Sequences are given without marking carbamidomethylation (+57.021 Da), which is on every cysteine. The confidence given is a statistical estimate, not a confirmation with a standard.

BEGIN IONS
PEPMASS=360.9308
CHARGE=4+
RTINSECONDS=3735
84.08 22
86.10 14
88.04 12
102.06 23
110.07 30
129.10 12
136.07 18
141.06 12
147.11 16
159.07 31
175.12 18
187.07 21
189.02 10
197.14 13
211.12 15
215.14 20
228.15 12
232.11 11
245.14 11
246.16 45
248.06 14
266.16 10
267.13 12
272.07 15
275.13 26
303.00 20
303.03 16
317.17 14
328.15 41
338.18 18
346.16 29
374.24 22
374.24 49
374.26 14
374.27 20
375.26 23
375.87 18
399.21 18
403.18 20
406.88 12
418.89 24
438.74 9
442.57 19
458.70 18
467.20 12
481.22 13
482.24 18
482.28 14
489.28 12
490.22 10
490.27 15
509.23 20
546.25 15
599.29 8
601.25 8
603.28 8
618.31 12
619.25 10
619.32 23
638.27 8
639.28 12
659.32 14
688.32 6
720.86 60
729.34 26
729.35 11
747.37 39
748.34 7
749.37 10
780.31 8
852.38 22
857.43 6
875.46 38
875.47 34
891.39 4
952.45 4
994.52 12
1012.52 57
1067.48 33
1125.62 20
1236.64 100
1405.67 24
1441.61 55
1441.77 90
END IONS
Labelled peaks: 147.11 is y1, 374.24 is y3, 489.28 is y4, 245.14 is y4^2, 618.31 is y5, 747.37 is y6, 875.46 is y7, 1012.52 is y8, 338.18 is y8^3, 1125.62 is y9, 375.87 is y9^3, 418.89 is y10^3, 442.57 is y11^3, 187.07 is b2, 952.45 is b8, 1067.48 is b9, 129.10 is y1-18, 729.35 is y6-18, 857.43 is y7-18, 994.52 is y8-18, 1236.64 is y10-18, 619.32 is y10-17^2, 639.28 is b11-17^2, 88.04 is a1, 720.86 is parent^2, 86.10 is Imm-L/I, 110.07 is Imm-H
Candidate: DAELHKEEDARK
Confidence in the match: 99%
Mods: none | Formula: C59H97N19O23 | Monoisotopic mass: 1439.7005 Da | Cleavages seen: 10 of 11 | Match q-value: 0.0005 | Protein match: Chaperone protein DnaK (dnaK, Q9ZMW4) | Location: 512-523 | Protein's organism: Helicobacter pylori

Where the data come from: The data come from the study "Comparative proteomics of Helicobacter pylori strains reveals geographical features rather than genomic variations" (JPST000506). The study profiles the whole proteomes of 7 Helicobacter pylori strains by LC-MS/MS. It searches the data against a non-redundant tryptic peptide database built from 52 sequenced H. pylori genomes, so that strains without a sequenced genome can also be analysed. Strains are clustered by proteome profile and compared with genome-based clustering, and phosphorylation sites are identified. Experimental condition: organism: Helicobacter pylori. Digestion of the proteins employed trypsin.